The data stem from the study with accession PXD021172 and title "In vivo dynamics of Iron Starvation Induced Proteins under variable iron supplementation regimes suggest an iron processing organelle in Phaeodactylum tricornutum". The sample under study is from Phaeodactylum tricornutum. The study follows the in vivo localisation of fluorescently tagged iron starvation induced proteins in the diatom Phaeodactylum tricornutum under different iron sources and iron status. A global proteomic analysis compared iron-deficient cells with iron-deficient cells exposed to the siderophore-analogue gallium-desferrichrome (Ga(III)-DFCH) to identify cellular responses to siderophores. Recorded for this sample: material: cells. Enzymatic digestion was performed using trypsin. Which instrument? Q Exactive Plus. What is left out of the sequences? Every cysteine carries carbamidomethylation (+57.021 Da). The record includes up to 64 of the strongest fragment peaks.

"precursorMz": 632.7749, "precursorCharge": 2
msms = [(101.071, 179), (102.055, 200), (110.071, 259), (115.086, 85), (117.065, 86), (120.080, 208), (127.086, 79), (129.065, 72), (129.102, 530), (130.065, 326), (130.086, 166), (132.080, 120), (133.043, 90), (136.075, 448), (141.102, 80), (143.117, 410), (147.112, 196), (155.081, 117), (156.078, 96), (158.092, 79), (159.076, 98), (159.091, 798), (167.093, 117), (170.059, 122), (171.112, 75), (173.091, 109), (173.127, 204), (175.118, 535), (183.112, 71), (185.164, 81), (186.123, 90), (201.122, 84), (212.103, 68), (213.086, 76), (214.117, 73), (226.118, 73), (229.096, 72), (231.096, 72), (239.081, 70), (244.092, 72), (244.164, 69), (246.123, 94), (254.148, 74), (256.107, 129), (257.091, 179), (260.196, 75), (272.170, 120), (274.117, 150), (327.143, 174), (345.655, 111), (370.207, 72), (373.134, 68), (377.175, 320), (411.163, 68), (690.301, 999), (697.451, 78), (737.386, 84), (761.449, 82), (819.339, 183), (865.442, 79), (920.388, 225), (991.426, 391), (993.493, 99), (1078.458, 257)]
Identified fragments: {"y1": 175.118, "y3": 377.175, "y6": 690.301, "y6^2": 345.655, "y7": 819.339, "y8": 920.388, "y9": 991.426, "y10": 1078.458, "b2": 274.117, "y1-NH3": 158.092, "b2-H2O": 256.107, "b3-H2O": 327.143, "a2": 246.123, "AT-H2O internal": 155.081, "SA internal": 159.076, "AT internal": 173.091, "TE-H2O internal": 213.086, "TE internal": 231.096, "immonium E": 102.055, "immonium W": 159.091}
Matches:
1. WSATEPTDSDR	99%
Chemical formula: C52H77N15O22
Monoisotopic mass: 1263.5368 Da
Mass error: -1.2 ppm
Explained intensity: 47%
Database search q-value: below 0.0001
Protein: Protein LOW PSII ACCUMULATION 1, chloroplastic (PHATRDRAFT_46317, B7G0T5)
Residues: 293-303
Protein's organism: Phaeodactylum tricornutum
Precursor neutral mass: 1263.535 Da